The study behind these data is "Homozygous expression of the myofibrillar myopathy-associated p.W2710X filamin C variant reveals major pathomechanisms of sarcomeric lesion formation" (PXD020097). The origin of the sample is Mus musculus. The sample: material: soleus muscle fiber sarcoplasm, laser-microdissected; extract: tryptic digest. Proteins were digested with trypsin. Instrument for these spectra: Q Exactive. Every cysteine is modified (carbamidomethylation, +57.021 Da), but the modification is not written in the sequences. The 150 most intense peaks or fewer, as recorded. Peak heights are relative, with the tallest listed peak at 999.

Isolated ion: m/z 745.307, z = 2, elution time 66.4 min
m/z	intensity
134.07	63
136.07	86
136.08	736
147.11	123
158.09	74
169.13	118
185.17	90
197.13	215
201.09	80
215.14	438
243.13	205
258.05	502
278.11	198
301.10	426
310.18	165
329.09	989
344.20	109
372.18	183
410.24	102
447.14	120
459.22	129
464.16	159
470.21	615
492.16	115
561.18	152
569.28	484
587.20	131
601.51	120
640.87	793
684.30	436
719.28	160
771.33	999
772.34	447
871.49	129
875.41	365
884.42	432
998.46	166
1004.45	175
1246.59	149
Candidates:
* CN[-17.0265]AYNISDVCYK	75%
Interpreted peaks: 771.33 is y6, 329.09 is b3, 136.08 is Y immonium, 470.21 is y3, 258.05 is b2, 569.28 is y4, 772.34 is y6 13C, 684.30 is y5, 884.42 is y7, 301.10 is a3, 278.11 is int. YN, 998.46 is y8, 310.18 is y2, 719.28 is b6, 464.16 is a4, 147.11 is y1, 492.16 is b4